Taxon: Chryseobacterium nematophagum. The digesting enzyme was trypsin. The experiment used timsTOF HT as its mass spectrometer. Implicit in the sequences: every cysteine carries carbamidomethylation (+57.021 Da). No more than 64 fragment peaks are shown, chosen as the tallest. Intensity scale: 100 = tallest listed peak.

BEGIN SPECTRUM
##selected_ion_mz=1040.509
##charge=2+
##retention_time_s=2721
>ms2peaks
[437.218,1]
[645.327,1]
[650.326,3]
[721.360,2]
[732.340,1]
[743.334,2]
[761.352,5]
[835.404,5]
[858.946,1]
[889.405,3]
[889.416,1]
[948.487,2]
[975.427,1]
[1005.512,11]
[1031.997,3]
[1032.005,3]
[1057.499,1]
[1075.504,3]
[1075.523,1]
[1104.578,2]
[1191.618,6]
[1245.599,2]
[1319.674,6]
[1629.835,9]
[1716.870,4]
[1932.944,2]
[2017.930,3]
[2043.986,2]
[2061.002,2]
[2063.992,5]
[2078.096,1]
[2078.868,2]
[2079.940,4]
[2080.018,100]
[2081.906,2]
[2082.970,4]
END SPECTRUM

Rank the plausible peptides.
1. FSESPNVQSVGINANVFDR, 99%

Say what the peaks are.
437.22: y3
650.33: y5
721.36: y6
743.33: b7-H2O
761.35: b7
835.40: y7
858.95: y16 2+
889.41: b8
948.49: y8
1005.51: y9
1032.00: p-NH3 2+
1057.50: b10-H2O
1075.50: b10
1104.58: y10
1191.62: y11
1245.60: b12
1319.67: y12
1629.84: y15
1716.87: y16
1932.94: y18
2080.02: p